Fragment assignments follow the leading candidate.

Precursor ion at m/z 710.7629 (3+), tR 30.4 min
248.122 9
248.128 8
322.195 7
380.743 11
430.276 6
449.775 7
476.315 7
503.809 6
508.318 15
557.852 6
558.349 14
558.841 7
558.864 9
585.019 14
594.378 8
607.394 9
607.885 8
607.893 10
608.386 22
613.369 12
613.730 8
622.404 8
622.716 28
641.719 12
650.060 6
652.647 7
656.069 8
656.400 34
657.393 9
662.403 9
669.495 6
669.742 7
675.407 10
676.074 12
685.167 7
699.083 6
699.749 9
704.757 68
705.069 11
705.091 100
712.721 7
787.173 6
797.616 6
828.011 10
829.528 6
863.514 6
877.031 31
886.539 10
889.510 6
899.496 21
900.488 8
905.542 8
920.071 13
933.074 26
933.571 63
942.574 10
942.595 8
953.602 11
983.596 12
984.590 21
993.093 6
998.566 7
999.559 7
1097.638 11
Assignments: {"705.091": "parent-NH3^3", "704.757": "parent-H2O^3", "933.571": "b17-NH3^2", "656.400": "b12-NH3^2", "877.031": "b16-NH3^2", "933.074": "b17-H2O^2", "899.496": "y9", "508.318": "b9-H2O^2", "558.349": "b10-NH3^2", "983.596": "b18-H2O^2", "613.369": "y12^2", "1097.638": "y11", "607.893": "b11-H2O^2+i", "248.122": "y3", "607.394": "b11-H2O^2", "905.542": "b8", "607.885": "b11-NH3^2", "998.566": "y10", "993.093": "y19-NH3^2", "557.852": "b10-H2O^2"}
Best candidate: QPEKPIVLKVVPRDAVITGA, probability 90%
Mods: none
Chemical formula: C97H168N26O27
Theoretical neutral mass: 2129.2572 Da
Bond coverage: 5 of 19
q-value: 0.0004
Residues whose order the peaks leave open: Q1-L8, P12-I17, T18-A20

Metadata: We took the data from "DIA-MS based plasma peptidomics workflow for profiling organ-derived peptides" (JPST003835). organism=Mus musculus. Recorded for this sample: material: liver; extract: endogenous peptide extract. Sample preparation did not include digestion with a protease. Data were collected on timsTOF HT.